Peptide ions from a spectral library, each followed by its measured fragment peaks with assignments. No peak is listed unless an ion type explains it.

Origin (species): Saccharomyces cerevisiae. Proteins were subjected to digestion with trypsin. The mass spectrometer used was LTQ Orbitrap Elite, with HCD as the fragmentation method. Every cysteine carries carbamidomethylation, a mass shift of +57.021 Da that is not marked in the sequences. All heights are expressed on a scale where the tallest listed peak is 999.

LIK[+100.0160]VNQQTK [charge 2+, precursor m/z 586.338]
199.181 ... 711 a2; 227.175 ... 236 b2; 455.288 ... 306 b3; 473.255 ... 417 y7 2+; 529.796 ... 269 y8 2+; 577.330 ... 61 precursor-H2O 2+; 618.326 ... 366 y5; 700.366 ... 60 y6-NH3; 717.389 ... 615 y6; 945.500 ... 999 y7
Probability correct: 99%